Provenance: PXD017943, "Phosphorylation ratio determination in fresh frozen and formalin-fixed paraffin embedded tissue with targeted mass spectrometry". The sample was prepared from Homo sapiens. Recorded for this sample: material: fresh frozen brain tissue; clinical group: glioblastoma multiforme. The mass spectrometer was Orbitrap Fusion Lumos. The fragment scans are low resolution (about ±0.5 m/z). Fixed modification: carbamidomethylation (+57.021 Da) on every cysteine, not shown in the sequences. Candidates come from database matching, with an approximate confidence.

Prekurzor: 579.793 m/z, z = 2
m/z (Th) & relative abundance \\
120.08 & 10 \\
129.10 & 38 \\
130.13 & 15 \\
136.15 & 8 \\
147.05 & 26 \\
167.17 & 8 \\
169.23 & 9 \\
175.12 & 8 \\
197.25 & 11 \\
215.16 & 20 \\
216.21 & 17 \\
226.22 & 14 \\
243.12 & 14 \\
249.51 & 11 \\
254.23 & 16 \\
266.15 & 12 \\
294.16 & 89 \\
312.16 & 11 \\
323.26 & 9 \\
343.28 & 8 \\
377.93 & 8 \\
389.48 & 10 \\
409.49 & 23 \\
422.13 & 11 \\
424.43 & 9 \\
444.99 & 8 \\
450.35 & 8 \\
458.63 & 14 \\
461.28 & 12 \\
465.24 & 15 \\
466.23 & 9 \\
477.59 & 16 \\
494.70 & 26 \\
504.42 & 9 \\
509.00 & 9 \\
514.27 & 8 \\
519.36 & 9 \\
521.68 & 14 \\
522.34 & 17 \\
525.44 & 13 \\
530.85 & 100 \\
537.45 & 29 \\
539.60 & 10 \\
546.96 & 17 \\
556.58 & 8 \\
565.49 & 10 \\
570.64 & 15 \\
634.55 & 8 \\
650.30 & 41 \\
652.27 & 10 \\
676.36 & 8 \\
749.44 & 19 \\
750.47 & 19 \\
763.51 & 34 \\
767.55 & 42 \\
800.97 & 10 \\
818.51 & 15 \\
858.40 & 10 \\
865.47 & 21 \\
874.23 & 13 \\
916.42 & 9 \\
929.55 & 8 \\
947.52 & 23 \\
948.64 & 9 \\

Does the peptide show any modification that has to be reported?
Yes, the following: phosphorylation on S3.

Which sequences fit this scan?
1) IES[+79.9663]VKLDFK (0.99)

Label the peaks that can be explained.
147.05 y1+ +K; 294.16 y2+ +F; 522.34 y4+ +LD; 650.30 y5+ +K; 749.44 y6+ +V; 916.42 y7+ +S[+79.9663]; 243.12 b2+ +IE; 750.47 b6+; 865.47 b7+ +D; 129.10 y1-H2O+; 818.51 y7-H3PO4+; 947.52 y8-H3PO4+; 312.16 b3-H3PO4+; 652.27 b6-H3PO4+; 767.55 b7-H3PO4+; 215.16 a2+; 530.85 prec-H3PO4++; 120.08 immonium F; 948.64 y8-H3PO4+ M+1

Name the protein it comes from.
Microtubule-associated protein 2 (MAP2, P11137), residues 1725 to 1733.